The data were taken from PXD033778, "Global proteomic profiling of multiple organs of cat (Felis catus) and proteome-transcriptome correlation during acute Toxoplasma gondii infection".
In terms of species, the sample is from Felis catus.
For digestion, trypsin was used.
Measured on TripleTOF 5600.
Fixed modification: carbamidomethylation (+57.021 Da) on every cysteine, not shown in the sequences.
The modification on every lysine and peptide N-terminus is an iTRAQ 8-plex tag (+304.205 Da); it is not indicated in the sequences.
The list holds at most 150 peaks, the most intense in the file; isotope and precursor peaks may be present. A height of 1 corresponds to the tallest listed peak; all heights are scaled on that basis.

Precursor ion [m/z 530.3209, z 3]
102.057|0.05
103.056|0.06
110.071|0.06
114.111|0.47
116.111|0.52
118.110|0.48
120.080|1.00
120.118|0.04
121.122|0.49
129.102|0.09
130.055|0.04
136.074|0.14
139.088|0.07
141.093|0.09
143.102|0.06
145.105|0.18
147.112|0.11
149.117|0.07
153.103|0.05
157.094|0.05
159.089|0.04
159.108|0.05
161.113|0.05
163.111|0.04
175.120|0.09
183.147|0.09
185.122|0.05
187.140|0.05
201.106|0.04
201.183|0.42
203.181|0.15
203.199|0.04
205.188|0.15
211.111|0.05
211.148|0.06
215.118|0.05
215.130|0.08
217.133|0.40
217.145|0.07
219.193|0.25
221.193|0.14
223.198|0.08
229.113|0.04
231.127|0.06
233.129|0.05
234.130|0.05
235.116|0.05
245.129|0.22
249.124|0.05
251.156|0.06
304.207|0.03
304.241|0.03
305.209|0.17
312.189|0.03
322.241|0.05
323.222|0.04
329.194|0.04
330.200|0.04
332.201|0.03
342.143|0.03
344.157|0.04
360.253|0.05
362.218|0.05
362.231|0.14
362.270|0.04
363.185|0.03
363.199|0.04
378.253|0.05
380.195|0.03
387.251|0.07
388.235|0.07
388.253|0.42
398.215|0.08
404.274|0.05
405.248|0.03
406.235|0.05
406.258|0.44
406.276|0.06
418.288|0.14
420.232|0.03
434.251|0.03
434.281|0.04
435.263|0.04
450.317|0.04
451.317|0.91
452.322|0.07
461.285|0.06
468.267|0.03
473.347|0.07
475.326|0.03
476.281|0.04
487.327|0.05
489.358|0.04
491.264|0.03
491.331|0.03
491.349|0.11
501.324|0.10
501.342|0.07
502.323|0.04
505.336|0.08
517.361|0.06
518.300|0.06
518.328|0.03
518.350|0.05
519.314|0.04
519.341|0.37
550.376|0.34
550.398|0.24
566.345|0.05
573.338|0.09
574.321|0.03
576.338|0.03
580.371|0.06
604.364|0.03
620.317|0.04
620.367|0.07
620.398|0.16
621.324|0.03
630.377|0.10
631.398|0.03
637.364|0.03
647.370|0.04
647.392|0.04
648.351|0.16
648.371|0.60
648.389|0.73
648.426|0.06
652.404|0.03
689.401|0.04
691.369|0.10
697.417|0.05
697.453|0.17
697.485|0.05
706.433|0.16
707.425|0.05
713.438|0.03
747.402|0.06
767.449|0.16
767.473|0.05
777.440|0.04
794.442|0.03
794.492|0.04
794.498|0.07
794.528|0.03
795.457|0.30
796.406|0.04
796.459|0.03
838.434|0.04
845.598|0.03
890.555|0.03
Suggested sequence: TLEFPFVK
Match confidence: almost certain
Modifications: only the fixed ones
Elemental formula: C63[13C]14H121N15[15N]2O18
Monoisotopic mass: 1587.9486 Da
Mass error: -4.9 ppm
Explained intensity: 37%
Source protein: SMC hinge domain-containing protein (SMCHD1, A0ABI7WCF7)
Residues: 1557-1564
Species: Felis catus
Neutral mass: 1587.941 Da
Interpreted peaks: 451.317 y1, 648.389 b3, 116.111 tag reporter, 121.122 tag reporter, 118.110 tag reporter, 114.111 tag reporter, 406.258 b1, 519.341 b2, 550.376 y2, 795.457 b4, 697.453 y3, 305.209 tag ion, 620.398 a3, 491.349 a2, 630.377 b3-H2O, 794.498 y4, 452.322 y1 M+1, 501.342 b2-H2O, 120.118 tag reporter, 777.440 b4-H2O, 796.459 b4 M+1, 491.264 internal FPFV